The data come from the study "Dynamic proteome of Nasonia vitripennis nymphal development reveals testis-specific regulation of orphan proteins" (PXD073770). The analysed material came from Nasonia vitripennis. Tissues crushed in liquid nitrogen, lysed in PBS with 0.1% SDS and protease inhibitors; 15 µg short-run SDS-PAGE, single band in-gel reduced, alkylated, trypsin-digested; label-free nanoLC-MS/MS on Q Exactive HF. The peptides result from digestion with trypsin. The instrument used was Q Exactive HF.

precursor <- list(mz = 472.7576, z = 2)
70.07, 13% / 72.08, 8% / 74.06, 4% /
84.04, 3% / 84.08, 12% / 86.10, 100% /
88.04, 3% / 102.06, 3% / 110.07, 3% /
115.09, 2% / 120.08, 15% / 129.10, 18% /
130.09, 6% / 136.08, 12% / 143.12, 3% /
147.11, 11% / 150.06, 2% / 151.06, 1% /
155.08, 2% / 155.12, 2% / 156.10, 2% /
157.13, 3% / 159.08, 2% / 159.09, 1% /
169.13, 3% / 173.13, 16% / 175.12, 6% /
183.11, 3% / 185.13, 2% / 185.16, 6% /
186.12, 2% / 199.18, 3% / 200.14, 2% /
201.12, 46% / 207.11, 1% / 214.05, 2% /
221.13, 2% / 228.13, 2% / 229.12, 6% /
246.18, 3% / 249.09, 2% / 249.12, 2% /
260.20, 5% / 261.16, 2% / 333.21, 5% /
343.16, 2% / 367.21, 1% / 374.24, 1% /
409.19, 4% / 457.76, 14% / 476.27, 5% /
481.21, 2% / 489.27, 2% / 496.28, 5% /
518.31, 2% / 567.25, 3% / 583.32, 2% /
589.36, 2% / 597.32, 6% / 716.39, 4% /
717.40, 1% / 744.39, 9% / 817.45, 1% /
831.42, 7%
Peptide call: LSFTYSVK
Estimated confidence: almost certain, 99%
Modifications: none; Monoisotopic mass: 943.5015 Da; Bonds covered: 7 of 7; Observed mass: 943.501 Da
What each peak is:
70.07, 13% [?] / 72.08, 8% [imm V] / 74.06, 4% [imm T] /
84.04, 3% [?] / 84.08, 12% [imm K-NH3] / 86.10, 100% [imm L/I] /
88.04, 3% [?] / 102.06, 3% [?] / 110.07, 3% [?] /
115.09, 2% [?] / 120.08, 15% [imm F] / 129.10, 18% [y1-H2O] /
130.09, 6% [y1-NH3] / 136.08, 12% [imm Y] / 143.12, 3% [?] /
147.11, 11% [y1] / 150.06, 2% [?] / 151.06, 1% [?] /
155.08, 2% [?] / 155.12, 2% [?] / 156.10, 2% [?] /
157.13, 3% [?] / 159.08, 2% [?] / 159.09, 1% [?] /
169.13, 3% [?] / 173.13, 16% [a2] / 175.12, 6% [?] /
183.11, 3% [b2-H2O] / 185.13, 2% [?] / 185.16, 6% [?] /
186.12, 2% [?] / 199.18, 3% [?] / 200.14, 2% [?] /
201.12, 46% [b2] / 207.11, 1% [?] / 214.05, 2% [?] /
221.13, 2% [int FT-CO] / 228.13, 2% [?] / 229.12, 6% [?] /
246.18, 3% [y2] / 249.09, 2% [?] / 249.12, 2% [int FT] /
260.20, 5% [?] / 261.16, 2% [?] / 333.21, 5% [y3] /
343.16, 2% [?] / 367.21, 1% [?] / 374.24, 1% [?] /
409.19, 4% [?] / 457.76, 14% [?] / 476.27, 5% [?] /
481.21, 2% [?] / 489.27, 2% [?] / 496.28, 5% [y4] /
518.31, 2% [?] / 567.25, 3% [?] / 583.32, 2% [?] /
589.36, 2% [?] / 597.32, 6% [y5] / 716.39, 4% [?] /
717.40, 1% [?] / 744.39, 9% [y6] / 817.45, 1% [?] /
831.42, 7% [y7]